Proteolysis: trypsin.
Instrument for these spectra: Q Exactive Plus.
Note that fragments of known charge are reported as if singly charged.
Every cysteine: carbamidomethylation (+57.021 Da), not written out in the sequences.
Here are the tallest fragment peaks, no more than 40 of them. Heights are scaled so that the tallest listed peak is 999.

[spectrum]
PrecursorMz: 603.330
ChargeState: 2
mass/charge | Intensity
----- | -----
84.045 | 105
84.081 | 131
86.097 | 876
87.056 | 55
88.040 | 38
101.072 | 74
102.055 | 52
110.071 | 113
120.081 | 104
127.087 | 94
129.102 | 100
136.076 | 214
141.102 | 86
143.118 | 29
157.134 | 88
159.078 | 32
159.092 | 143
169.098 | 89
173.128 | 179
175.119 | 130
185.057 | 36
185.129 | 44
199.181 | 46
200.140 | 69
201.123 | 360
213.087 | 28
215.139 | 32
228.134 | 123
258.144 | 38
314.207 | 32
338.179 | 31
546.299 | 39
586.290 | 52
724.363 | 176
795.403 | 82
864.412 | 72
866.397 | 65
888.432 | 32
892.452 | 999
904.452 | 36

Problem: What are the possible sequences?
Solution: SLLPAYESVAR
P(correct): 99%

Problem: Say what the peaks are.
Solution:
892.452	y8
86.097	imm(L/I)
201.123	b2
136.076	imm(Y)
173.128	a2
724.363	y6
175.119	y1
84.045	imm(E-H2O)
169.098	int. PA
141.102	int. PA-CO
795.403	y7
102.055	imm(E)
258.144	int. SVA
314.207	b3

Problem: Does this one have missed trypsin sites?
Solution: None were missed.